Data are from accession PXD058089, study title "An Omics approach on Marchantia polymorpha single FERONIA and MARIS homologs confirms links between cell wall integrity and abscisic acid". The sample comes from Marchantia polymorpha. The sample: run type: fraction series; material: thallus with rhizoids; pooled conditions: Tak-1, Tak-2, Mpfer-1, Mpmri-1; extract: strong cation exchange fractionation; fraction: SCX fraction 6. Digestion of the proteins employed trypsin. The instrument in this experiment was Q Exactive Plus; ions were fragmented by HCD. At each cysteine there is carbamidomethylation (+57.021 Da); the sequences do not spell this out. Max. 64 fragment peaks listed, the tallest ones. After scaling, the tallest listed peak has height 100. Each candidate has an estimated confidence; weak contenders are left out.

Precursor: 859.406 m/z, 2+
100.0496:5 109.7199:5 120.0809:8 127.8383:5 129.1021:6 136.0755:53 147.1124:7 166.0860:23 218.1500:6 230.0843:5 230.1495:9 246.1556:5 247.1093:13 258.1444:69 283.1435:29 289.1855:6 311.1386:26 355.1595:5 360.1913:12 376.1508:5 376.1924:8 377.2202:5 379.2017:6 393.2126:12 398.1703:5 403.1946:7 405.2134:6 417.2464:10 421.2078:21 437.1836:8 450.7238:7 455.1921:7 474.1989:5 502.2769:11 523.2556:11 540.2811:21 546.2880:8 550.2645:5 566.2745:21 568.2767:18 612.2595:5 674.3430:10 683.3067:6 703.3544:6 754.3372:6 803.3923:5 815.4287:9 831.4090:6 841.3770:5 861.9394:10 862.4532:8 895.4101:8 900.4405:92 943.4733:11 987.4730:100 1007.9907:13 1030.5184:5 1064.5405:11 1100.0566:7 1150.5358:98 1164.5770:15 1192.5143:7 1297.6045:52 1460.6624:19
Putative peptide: SGIYFYSPEQEQAAK 99%
Chemical formula: C78H112N18O26
Explained intensity: 71%
Backbone bonds with an ion: 12 of 14
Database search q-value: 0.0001
From protein: peptide-methionine (S)-S-oxide reductase (AXG93_1913s1250, A0A176WK50)
Position in protein: 202-216
Taxon: Marchantia polymorpha
Order not shown by the fragments: S1-I3
Ion assignments: 147.1124 y1+; 218.1500 y2+; 289.1855 y3+; 417.2464 y4+; 546.2880 y5+; 674.3430 y6+; 803.3923 y7+; 900.4405 y8+; 450.7238 y8++; 987.4730 y9+; 1150.5358 y10+; 1297.6045 y11+; 1460.6624 y12+; 258.1444 b3+; 421.2078 b4+; 568.2767 b5+; 129.1021 y1-H2O+; 403.1946 b4-H2O+; 550.2645 b5-H2O+; 230.1495 a3+; 393.2126 a4+; 540.2811 a5+; 283.1435 internal-YF-CO; 311.1386 internal-YF; 355.1595 internal-PEQ; 398.1703 internal-FYS; 474.1989 internal-YFY; 612.2595 internal-PEQEQ; 120.0809 immonium F; 136.0755 immonium Y